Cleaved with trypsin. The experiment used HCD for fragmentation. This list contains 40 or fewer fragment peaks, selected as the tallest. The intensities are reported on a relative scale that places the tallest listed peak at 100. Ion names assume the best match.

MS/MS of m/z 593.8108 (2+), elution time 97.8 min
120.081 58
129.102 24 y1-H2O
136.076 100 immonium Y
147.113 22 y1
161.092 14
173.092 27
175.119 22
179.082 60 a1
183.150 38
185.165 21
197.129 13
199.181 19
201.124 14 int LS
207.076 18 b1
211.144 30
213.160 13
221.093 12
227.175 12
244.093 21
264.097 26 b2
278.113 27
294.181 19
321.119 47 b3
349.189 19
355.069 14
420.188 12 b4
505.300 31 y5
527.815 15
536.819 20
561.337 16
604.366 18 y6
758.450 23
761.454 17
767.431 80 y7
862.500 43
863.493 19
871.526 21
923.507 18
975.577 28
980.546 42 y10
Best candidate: [+43.0058]-YGGVYVGTLSK
Confidence: 0.85
Alternatives: none in contention
Elemental formula: C54H83N13O17
Calculated mass: 1185.6030 Da
Mass error: +3.4 ppm
Matched intensity: 45%
Backbone bonds with an ion: 7 of 10
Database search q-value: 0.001
Measured neutral mass: 1185.607 Da